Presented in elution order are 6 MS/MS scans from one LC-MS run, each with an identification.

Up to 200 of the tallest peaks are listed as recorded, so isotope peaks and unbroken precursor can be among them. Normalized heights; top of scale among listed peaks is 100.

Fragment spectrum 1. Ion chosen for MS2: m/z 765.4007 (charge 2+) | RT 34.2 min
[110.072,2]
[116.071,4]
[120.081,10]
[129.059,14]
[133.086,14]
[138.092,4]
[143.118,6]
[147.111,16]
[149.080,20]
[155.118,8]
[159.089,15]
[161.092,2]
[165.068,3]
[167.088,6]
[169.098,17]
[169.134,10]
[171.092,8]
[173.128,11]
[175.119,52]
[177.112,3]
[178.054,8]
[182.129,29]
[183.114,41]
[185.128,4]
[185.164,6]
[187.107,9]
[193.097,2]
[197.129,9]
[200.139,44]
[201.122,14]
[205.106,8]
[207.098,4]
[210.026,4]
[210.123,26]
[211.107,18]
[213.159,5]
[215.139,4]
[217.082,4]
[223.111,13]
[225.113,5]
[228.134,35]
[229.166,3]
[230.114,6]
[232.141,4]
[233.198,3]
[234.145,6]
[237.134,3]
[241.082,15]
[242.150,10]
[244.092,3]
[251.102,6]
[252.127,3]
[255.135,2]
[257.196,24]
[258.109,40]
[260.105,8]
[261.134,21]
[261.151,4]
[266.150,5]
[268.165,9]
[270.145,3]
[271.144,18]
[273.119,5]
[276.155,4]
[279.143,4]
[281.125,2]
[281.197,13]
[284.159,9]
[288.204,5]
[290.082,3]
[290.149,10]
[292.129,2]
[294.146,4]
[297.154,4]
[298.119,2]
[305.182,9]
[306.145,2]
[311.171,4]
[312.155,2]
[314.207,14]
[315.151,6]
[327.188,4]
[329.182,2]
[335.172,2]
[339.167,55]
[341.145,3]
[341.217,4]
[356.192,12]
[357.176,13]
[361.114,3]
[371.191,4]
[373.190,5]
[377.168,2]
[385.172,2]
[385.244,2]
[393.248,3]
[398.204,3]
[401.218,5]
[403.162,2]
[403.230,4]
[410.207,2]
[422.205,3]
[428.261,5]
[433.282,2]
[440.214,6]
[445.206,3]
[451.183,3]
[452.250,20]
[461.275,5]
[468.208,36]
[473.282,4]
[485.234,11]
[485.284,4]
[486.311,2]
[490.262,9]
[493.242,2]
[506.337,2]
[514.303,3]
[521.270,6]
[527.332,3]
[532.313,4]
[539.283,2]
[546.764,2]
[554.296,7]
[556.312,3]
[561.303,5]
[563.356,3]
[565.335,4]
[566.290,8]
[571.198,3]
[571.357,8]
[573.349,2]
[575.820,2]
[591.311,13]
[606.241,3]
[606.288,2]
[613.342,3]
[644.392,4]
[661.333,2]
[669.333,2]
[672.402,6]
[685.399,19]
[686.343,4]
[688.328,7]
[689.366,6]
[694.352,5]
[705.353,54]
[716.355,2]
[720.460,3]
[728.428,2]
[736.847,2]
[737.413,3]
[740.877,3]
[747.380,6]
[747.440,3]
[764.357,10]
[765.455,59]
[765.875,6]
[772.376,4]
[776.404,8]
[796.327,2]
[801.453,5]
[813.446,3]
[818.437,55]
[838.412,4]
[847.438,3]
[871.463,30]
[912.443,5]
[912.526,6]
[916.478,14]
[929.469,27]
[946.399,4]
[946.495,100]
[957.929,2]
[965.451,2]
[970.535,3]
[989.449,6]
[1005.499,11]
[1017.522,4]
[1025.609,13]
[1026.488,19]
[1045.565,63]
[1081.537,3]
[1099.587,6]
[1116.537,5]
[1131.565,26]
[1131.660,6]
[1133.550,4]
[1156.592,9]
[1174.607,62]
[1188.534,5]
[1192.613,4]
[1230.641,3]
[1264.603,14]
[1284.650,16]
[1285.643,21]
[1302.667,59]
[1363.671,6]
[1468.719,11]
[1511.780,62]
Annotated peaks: y8 946.495, y9 1045.565, y10 1174.607, y11 1302.667, b3-NH3 339.167, y7 818.437, y6 705.353, y1 175.119, a2 200.139, internal-SL-H2O 183.114, internal-QE 258.109, b4-NH3 468.208, b2 228.134, y8-NH3 929.469, b2-H2O 210.123, y11-NH3 1285.643, b2-NH3 211.107, y11-H2O 1284.650, internal-SL 201.122, y5 591.311, internal-VQE 357.176, b3 356.192, internal-SL-CO 173.128, b4 485.234, internal-QL 242.150, y2 290.149, y4 490.262, y10-H2O 1156.592, b5-H2O 566.290, y6-NH3 688.328, internal-QE-CO 230.114, b6-H2O 694.352, y2-NH3 273.119, internal-LNT-H2O 311.171, internal-VQL 341.217, y3 403.230, internal-LNT 329.182
Proposed sequence: QVQEVQLNTSLDR - 99%
Share of listed intensity explained: 46% | Observed mass: 1528.787 Da | Residues the ladder does not order: Q1-V2
Another precursor seems to contribute: APVMQSTQQWVEK (2+, m/z 766.38): y1 147.111, b2 169.098, b3 268.165, y2 276.155, y4 561.303, y5 689.366, y8 1005.499, y10 1264.603, y11 1363.671

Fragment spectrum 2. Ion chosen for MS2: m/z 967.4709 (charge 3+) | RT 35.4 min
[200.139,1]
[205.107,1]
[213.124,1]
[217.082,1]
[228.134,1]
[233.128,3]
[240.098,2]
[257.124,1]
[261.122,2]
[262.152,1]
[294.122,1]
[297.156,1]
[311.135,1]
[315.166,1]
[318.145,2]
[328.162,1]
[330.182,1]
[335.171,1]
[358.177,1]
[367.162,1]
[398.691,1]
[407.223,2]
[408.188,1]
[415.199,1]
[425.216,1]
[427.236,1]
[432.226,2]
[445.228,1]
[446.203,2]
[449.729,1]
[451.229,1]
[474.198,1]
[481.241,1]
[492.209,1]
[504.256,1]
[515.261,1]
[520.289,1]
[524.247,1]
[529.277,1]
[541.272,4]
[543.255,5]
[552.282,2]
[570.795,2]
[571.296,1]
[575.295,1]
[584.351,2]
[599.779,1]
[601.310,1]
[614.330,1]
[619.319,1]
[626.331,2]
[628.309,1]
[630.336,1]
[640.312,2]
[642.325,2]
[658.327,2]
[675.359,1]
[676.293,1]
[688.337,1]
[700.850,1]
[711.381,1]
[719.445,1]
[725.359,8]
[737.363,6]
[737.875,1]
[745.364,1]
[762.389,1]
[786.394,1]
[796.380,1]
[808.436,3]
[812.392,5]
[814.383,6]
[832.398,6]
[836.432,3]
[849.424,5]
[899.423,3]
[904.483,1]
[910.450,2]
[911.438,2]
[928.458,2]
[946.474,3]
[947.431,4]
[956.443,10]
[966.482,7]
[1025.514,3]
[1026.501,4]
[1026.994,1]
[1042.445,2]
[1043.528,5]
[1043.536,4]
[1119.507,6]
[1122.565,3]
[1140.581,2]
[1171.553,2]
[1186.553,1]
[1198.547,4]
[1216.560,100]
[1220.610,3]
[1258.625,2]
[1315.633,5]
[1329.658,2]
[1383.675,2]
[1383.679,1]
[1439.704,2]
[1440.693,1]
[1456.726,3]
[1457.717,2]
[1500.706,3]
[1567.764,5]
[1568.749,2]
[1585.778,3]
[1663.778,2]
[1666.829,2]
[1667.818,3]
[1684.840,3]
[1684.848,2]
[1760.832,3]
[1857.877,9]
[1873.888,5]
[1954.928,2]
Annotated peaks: y12 1216.560, y10 956.443, y18 1857.877, y7 725.359, y11 1119.507, y16^2 832.398, b15-H2O 1567.764, y8 812.392, y13 1315.633, b10 1043.528, b8 849.424, internal-PPYGQ 543.255, y20^2 1026.501, y5 541.272, y12-H2O 1198.547, b9 946.474, internal-PY-CO 233.128, y9 899.423, b15 1585.778, b10-H2O 1025.514, y17 1760.832, b12-NH3 1220.610, y15 1500.706, b11-H2O 1122.565, b16-NH3 1667.818, internal-PPPYGQ 640.312, b14-H2O 1439.704, b11^2 570.795, b16-H2O 1666.829, y19 1954.928, internal-PYGQ 446.203, b9-H2O 928.458, internal-PYG 318.145, internal-PY 261.122, b13-NH3 1383.675, internal-PPYGQV 642.325, internal-PPPPY 552.282, b11 1140.581, b23-H2O^2 1171.553, b2-NH3 240.098, y16 1663.778, b16 1684.848, y5-NH3 524.247, b3 328.162, b12^2 619.319, y20^2+i 1026.994, b7-NH3 745.364, b2 257.124, internal-PPYG 415.199, b3-NH3 311.135, internal-PYGSS 492.209, internal-QV 228.134, y12-H2O^2 599.779, internal-QV-CO 200.139, b6 675.359, b5-H2O 520.289, internal-PPY 358.177, b7 762.389, y6 628.309, b13^2 700.850, internal-QAP 297.156, b4 425.216, b11^2+i 571.296, b4-NH3 408.188, internal-PGPD 367.162
Proposed sequence: QQAPLHSSPPPPYGQVPYGSSPSPGPDR - 99%
Share of listed intensity explained: 74% | Observed mass: 2899.391 Da | Residues the ladder does not order: L5-H6, G14-Q15, P24-R28

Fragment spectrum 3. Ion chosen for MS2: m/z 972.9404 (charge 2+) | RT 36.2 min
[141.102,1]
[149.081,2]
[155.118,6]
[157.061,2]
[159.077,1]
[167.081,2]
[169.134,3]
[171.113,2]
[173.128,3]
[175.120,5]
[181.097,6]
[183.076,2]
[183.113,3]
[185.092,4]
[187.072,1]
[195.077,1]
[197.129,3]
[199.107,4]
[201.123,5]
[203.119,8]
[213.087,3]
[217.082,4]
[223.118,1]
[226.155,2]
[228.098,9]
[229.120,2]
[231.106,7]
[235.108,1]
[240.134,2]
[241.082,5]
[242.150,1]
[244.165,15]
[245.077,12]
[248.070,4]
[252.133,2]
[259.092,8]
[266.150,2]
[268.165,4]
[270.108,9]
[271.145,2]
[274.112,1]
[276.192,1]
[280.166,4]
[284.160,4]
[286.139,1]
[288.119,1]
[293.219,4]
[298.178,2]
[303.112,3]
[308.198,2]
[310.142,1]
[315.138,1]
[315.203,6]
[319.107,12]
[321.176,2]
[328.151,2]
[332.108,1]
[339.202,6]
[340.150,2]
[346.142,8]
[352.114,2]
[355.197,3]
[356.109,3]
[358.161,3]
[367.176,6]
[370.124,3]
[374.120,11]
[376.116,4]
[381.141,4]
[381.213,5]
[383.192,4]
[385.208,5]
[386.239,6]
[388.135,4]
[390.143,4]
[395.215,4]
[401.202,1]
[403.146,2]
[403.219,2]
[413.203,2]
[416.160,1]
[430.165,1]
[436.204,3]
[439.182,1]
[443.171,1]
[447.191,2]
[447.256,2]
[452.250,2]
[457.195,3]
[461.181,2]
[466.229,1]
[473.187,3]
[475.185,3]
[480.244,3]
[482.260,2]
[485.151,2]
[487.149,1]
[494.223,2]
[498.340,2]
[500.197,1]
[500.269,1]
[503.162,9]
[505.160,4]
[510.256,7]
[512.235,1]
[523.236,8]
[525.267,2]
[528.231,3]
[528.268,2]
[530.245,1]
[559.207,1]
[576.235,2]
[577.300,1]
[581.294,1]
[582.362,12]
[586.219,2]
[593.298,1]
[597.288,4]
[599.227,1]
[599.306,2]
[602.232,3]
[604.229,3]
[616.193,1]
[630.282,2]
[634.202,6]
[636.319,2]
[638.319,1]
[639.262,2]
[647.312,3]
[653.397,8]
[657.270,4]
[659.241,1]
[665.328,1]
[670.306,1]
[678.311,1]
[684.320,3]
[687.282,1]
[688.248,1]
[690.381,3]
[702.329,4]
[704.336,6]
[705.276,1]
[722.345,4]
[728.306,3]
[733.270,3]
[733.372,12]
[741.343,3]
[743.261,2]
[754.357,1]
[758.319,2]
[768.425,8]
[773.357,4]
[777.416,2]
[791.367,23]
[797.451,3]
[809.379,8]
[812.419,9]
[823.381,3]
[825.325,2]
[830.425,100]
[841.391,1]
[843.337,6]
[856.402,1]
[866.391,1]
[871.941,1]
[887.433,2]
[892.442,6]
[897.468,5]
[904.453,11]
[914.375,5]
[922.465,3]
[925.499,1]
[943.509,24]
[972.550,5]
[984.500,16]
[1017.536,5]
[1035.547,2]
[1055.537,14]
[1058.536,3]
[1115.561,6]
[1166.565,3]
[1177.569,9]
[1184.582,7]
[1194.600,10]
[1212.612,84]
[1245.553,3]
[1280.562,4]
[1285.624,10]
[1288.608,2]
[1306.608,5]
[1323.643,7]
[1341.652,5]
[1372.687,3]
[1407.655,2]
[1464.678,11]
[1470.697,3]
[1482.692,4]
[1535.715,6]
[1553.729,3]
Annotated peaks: y8 830.425, y12 1212.612, y9 943.509, y15-H2O^2 791.367, y7 733.372, internal-DE 245.077, internal-DEE 374.120, y12-H2O 1194.600, internal-DEEE 503.162, internal-PGD 270.108, y8-H2O 812.419, b3 346.142, internal-EE 259.092, a2 203.119, y5 523.236, y13-H2O 1323.643, internal-PPLSD 510.256, y11 1115.561, y13 1341.652, internal-LS 201.123, internal-EE-H2O 241.082, internal-MDEE 505.160, internal-DE-CO 217.082, internal-MDE 376.116, internal-PLS-H2O 280.166, internal-EEE 388.135, internal-PGDL 383.192, internal-PPLSDS 597.288, internal-DEE-H2O 356.109, b5 604.229, y4 436.204, internal-LS-H2O 183.113, internal-LS-CO 173.128, b4 475.185, b6 733.270, internal-EEE-H2O 370.124, y14 1470.697, y10 1058.536, internal-PGDLP 480.244, y3 321.176, internal-DL 229.120, y6 636.319, a4 447.191, internal-PLSD 413.203, a5 576.235, internal-PLS 298.178, internal-LPP 308.198, b5-H2O 586.219, internal-GDL 286.139, y9-H2O 925.499, internal-PGDLPP 577.300, a6 705.276
Proposed sequence: VMDEEEPGDLPPLSDSSK - 99%
Share of listed intensity explained: 48% | Observed mass: 1943.866 Da | Residues the ladder does not order: V1-D3, S16-K18

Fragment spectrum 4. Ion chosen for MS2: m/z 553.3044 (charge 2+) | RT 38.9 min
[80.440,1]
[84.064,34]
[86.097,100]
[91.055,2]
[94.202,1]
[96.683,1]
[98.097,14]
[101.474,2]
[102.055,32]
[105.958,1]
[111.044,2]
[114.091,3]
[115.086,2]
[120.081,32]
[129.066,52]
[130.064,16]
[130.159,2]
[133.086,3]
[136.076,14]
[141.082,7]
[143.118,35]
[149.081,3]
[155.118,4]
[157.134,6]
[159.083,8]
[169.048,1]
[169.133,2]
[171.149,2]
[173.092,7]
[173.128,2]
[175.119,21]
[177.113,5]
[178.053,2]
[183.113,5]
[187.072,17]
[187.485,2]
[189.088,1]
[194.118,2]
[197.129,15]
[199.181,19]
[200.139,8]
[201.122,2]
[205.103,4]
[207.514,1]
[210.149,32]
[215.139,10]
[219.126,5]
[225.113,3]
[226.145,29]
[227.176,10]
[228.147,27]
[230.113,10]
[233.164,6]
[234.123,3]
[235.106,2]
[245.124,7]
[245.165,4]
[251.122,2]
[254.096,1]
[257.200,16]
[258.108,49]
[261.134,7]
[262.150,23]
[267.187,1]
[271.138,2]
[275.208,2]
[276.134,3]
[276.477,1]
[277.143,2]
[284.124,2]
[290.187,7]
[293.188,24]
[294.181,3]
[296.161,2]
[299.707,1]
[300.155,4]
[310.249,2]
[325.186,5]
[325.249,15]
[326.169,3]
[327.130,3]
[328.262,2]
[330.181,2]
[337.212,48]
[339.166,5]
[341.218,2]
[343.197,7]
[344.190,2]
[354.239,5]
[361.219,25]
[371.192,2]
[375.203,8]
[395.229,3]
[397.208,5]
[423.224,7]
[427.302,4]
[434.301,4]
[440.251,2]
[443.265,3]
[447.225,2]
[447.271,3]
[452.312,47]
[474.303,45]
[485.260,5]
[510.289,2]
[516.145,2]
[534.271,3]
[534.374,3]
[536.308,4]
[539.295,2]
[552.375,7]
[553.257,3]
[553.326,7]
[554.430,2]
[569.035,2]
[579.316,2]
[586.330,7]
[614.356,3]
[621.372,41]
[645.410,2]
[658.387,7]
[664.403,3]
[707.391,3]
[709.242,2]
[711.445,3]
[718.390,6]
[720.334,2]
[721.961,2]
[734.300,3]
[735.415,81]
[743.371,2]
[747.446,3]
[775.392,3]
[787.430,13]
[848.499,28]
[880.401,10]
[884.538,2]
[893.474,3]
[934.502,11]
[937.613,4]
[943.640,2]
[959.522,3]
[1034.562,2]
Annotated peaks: immonium L/I 86.097, y6 735.415, b2 129.066, b3 258.108, y4 474.303, y5 621.372, immonium E 102.055, immonium F 120.081, y7 848.499, y3 361.219, y2 262.150, y1 175.119, internal-GE 187.072, a3 230.113, internal-INF 375.203, a4 343.197, y2-NH3 245.124, y6-NH3 718.390, internal-GEI 300.155, y8-H2O 959.522, y9 1034.562, y3-NH3 344.190, b4 371.192
Proposed sequence: AGEINFLVSR - 99%
Share of listed intensity explained: 44% | Observed mass: 1104.594 Da | Residues the ladder does not order: none

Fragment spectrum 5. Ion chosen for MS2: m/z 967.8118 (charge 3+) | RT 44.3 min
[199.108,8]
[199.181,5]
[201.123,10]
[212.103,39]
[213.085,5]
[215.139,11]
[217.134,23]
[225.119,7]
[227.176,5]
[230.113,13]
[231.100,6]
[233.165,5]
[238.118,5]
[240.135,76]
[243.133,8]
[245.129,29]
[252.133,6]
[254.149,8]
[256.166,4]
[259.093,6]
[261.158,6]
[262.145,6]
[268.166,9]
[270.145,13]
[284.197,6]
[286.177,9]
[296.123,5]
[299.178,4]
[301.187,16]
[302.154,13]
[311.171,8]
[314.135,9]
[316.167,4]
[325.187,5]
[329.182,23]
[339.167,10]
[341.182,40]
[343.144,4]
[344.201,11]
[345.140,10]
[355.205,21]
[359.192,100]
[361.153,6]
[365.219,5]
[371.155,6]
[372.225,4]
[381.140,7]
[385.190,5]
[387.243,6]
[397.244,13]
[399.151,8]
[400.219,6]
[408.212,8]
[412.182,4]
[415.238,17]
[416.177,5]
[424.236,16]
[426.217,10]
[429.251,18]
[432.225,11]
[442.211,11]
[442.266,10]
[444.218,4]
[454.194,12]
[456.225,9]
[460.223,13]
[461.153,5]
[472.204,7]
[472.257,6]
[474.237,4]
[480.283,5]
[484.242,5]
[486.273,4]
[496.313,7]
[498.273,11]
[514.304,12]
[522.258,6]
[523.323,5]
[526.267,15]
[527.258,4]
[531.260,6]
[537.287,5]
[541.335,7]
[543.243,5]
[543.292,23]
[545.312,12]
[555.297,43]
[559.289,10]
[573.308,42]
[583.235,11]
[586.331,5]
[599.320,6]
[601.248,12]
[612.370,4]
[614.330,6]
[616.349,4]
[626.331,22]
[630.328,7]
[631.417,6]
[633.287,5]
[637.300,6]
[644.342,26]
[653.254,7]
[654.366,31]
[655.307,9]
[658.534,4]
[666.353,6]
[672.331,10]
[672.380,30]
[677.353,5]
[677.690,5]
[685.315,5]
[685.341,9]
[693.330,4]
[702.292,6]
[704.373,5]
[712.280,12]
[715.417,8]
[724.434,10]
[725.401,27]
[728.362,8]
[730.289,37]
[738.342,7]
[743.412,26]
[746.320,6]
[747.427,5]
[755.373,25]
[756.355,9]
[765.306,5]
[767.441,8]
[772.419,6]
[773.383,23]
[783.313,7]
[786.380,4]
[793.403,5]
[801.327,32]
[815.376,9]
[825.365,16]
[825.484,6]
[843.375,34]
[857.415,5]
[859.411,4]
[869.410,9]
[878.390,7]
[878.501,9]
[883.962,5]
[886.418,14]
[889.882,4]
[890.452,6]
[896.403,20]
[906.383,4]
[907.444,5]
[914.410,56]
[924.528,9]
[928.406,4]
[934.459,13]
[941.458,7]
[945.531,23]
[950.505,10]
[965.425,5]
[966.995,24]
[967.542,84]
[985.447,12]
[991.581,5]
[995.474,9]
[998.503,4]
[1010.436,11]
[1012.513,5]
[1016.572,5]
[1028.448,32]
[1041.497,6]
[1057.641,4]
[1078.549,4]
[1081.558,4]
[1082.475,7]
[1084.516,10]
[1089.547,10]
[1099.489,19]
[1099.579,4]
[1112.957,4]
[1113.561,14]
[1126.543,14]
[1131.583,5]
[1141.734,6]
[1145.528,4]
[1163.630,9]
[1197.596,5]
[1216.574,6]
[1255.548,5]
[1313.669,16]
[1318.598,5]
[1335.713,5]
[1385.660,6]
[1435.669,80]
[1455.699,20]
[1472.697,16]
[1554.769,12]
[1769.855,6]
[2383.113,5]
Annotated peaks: y4 359.192, internal-PAA 240.135, b6-H2O 555.297, b6 573.308, y4-H2O 341.182, b3-H2O 212.103, b7-H2O 654.366, b7 672.380, b8-H2O 725.401, b8 743.412, b4 329.182, internal-PFLAN 543.292, internal-PFLA 429.251, internal-AVML 415.238, b15 1472.697, a4 301.187, b12 1113.561, internal-APT 270.145, internal-AVM 302.154, b5 460.223, b3 230.113, internal-PTDGTE 601.248, a6 545.312, b5-H2O 442.211, a5 432.225, internal-VML 344.201, internal-PFLANE 672.331, internal-NET 345.140, internal-VAP 268.166, internal-PTD 314.135, y8-H2O 756.355, a8 715.417, b4-H2O 311.171, internal-PTDGT 472.204, internal-PTDG 371.155, internal-APT-H2O 252.133, internal-LVA 284.197, internal-NPFL 472.257, internal-PTD-H2O 296.123, y7-H2O 685.315, internal-ANET 416.177
Proposed sequence: GTAVMLVAPTDGTEEIANPFLANETPAAT - 90%
Share of listed intensity explained: 33% | Observed mass: 2900.414 Da | Residues the ladder does not order: G1-A3, P9-G12, T13-E15, I16-T25, P26-T29

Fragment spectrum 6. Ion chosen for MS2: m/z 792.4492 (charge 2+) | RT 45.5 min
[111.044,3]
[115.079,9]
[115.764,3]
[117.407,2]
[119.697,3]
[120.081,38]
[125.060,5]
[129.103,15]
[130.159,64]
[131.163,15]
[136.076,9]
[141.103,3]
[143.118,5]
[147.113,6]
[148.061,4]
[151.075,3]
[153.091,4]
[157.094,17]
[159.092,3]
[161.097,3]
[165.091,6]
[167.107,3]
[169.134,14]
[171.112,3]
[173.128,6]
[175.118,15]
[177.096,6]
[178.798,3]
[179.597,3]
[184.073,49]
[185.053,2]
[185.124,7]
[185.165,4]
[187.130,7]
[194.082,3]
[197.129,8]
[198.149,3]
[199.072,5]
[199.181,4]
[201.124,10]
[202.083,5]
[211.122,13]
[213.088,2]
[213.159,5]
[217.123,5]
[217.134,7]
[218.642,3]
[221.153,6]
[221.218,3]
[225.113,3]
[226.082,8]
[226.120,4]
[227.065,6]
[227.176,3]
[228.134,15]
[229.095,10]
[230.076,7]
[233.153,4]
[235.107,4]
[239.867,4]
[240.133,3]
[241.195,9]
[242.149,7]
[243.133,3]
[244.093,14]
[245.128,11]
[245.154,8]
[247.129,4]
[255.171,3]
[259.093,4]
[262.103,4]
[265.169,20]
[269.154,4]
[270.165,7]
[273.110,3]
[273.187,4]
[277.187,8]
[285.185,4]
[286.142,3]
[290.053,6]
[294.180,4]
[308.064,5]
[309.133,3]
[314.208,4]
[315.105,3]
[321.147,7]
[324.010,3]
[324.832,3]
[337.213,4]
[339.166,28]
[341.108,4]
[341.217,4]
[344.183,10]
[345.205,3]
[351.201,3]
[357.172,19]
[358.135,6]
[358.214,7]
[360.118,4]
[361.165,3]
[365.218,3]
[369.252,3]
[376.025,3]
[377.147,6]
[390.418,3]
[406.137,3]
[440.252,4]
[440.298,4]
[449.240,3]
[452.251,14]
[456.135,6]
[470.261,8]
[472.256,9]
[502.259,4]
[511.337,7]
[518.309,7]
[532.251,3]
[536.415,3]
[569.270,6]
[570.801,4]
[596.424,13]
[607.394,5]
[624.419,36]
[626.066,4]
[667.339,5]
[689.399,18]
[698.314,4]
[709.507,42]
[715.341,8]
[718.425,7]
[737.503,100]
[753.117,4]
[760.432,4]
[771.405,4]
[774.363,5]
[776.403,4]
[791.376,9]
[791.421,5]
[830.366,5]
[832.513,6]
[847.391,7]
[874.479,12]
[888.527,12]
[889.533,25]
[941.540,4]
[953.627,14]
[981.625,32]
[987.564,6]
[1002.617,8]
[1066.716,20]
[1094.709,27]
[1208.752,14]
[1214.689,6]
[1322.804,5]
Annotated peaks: b7 737.503, a7 709.507, immonium F 120.081, b6 624.419, b9 981.625, b10 1094.709, a10 1066.716, y2-H2O 244.093, b11 1208.752, a9 953.627, b2-NH3 211.122, a6 596.424, internal-PFLN 472.256, internal-PFLNNE 715.341, y7 847.391, internal-LPF 358.214, b5 511.337, y3-H2O 358.135, y7-NH3 830.366, b12 1322.804, b6-NH3 607.394, b4 440.298, y2 262.103, b7^2 369.252
Proposed sequence: ARVLALLPFLNNEN - 99%
Share of listed intensity explained: 33% | Observed mass: 1582.884 Da | Residues the ladder does not order: A1-L4, P8-F9, E13-N14

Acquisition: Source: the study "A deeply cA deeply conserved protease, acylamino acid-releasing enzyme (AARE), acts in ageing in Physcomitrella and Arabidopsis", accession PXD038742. Recorded for this sample: organism: Physcomitrella patens. The enzyme used for digestion was trypsin. Note that the instrument was Q Exactive.